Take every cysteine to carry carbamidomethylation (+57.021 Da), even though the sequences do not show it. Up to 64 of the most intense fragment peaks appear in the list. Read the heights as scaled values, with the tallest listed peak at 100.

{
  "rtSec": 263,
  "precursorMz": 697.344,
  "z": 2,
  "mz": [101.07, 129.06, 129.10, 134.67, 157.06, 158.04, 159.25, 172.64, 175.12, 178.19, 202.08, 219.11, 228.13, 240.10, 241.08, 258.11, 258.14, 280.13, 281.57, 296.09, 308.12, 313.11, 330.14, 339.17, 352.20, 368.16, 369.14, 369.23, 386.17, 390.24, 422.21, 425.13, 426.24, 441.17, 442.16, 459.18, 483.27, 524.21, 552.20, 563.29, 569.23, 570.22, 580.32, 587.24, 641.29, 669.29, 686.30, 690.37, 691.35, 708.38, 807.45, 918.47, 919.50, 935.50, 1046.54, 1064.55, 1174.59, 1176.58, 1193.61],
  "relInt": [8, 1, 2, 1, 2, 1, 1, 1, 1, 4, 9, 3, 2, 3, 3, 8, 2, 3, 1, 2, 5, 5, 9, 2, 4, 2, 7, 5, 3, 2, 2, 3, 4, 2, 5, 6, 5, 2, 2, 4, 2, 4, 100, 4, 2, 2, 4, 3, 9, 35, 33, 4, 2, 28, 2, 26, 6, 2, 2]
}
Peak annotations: 101.07 [imm(Q)] | 175.12 [y1] | 202.08 [b2] | 228.13 [internal-QV] | 240.10 [internal-QE-H2O] | 258.11 [internal-QE] | 313.11 [b3-NH3] | 330.14 [b3] | 352.20 [y3-NH3] | 368.16 [internal-QEQ-H2O] | 369.23 [y3] | 386.17 [internal-QEQ] | 426.24 [y4] | 441.17 [b4-H2O] | 442.16 [b4-NH3] | 459.18 [b4] | 483.27 [y5] | 563.29 [y6-NH3] | 569.23 [b5-H2O] | 570.22 [b5-NH3] | 580.32 [y6] | 587.24 [b5] | 669.29 [b6-NH3] | 686.30 [b6] | 691.35 [y7-NH3] | 708.38 [y7] | 807.45 [y8] | 918.47 [y9-NH3] | 935.50 [y9] | 1046.54 [y10-H2O] | 1064.55 [y10] | 1174.59 [y11-H2O]
First choice: SNQEQVQPGGPPR
Estimated confidence: 0.99
PTMs: none
Molecular formula: C57H92N20O21
Theoretical neutral mass: 1392.6746 Da
Matched intensity: 84%
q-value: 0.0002
Neutral mass: 1392.673 Da
Stretches of unproven order: S1-N2

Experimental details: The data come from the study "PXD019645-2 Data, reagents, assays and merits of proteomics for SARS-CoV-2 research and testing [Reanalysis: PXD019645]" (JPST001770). Protein digestion was performed with trypsin. For these measurements the instrument was Orbitrap Fusion Lumos.